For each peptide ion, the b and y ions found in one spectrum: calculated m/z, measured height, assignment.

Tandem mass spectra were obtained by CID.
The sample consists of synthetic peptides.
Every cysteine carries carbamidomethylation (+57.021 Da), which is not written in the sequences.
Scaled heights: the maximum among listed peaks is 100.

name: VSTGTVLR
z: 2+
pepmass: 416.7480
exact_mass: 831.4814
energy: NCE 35
mz: [646.388,187.108,545.341,323.698,733.420,175.119,288.203,387.271,488.319,345.177,367.214,446.225]
height: [100.0,35.7,28.6,17.9,17.9,14.3,10.7,10.7,10.7,3.6,3.6,3.6]
ann: ["y6","b2","y5","y6++","y7","y1","y2","y3","y4","b4","y7++","b5"]

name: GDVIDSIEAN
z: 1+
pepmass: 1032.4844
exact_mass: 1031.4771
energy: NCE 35
mz: [900.431,829.394,700.351,587.267,648.284,533.257,761.368,500.235,385.208,446.225,860.436]
height: [100.0,35.0,32.0,6.0,6.0,4.0,4.0,3.0,1.0,1.0,1.0]
ann: ["b9","b8","b7","b6","y6","y5","y7","b5","b4","y4","y8"]

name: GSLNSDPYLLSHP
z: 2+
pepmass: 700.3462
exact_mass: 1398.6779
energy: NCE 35
mz: [826.446,642.815,671.836,941.473,628.320,1028.505,453.246,574.247,571.777,947.447,1142.548,566.330,671.299,1060.531,340.162,1147.563,834.363,372.188,253.130,1284.622,459.220,729.393,413.727,471.240,258.145,514.756,365.200]
height: [100.0,68.0,56.0,49.0,47.0,40.0,37.0,34.0,30.0,28.0,22.0,21.0,20.0,18.0,16.0,16.0,13.0,11.0,9.0,7.0,6.0,5.0,4.0,3.0,2.0,2.0,1.0]
ann: ["y7","b12++","y12++","y8","y11++","y9","y4","b6","y10++","b9","y10","y5","b7","b10","y3","b11","b8","b4","y2","b12","b5","y6","y7++","y8++","b3","y9++","y6++"]

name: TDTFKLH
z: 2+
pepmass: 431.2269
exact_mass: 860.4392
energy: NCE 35
mz: [645.372,323.190,217.082,544.324,380.703,706.377,156.077,397.256,318.130,269.161,593.293,760.399,272.666,353.692,465.198]
height: [100.0,80.0,47.0,39.0,28.0,28.0,25.0,20.0,12.0,9.0,6.0,6.0,2.0,2.0,2.0]
ann: ["y5","y5++","b2","y4","y6++","b6","y1","y3","b3","y2","b5","y6","y4++","b6++","b4"]

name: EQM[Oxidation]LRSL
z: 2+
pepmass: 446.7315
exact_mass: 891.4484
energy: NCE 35
mz: [375.235,488.319,219.134,635.354,318.181,381.184,132.102,258.108,382.210,674.329,337.668,761.361,518.228,763.413]
height: [100.0,40.0,38.0,30.0,14.0,8.0,5.0,4.0,4.0,4.0,3.0,3.0,2.0,2.0]
ann: ["y3","y4","y2","y5","y5++","b6++","y1","b2","y6++","b5","b5++","b6","b4","y6"]

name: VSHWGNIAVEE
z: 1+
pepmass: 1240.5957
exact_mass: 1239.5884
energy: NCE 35
mz: [964.500,1093.542,794.394,865.432,1054.495,917.436,681.310,510.246,567.267,731.357,1141.527]
height: [100.0,79.0,54.0,54.0,38.0,14.0,10.0,5.0,4.0,3.0,3.0]
ann: ["b9","b10","b7","b8","y9","y8","b6","b4","b5","y7","y10"]

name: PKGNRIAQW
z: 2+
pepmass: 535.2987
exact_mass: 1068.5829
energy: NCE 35
mz: [433.254,844.442,486.772,737.442,865.500,226.155,666.405,517.277,553.320,205.097,333.156,369.224,972.537,673.378,787.421,337.193,397.219,404.193,283.176,394.214,422.725]
height: [100.0,68.0,34.0,26.0,15.0,11.0,11.0,9.0,6.0,5.0,4.0,4.0,4.0,3.0,3.0,2.0,2.0,2.0,1.0,1.0,1.0]
ann: ["b8++","y7","y8++","b7","b8","b2","b6","y4","b5","y1","y2","b7++","y8","y5","y6","y5++","b4","y3","b3","y6++","y7++"]

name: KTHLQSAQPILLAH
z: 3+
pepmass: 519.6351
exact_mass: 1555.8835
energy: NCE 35
mz: [663.419,447.743,332.213,664.378,894.479,383.714,453.282,665.896,701.414,766.421,496.270,552.812,566.366,609.354,340.198,480.293,791.477,227.114,608.352,156.077,304.679,539.306,348.195,367.209,396.242,595.848,695.383,714.902,949.547]
height: [100.0,98.0,48.0,39.0,20.0,18.0,15.0,11.0,11.0,10.0,7.0,7.0,6.0,6.0,5.0,5.0,5.0,4.0,4.0,3.0,3.0,3.0,2.0,2.0,2.0,2.0,2.0,1.0,1.0]
ann: ["y6","b8++","y6++","y12++","b8","b7++","y4","b12++","b13++","b7","b9++","b10++","y5","b11++","y3","b4","y7","y2","b5","y1","b5++","y10++","b6++","b3","y7++","y11++","b6","y13++","y9"]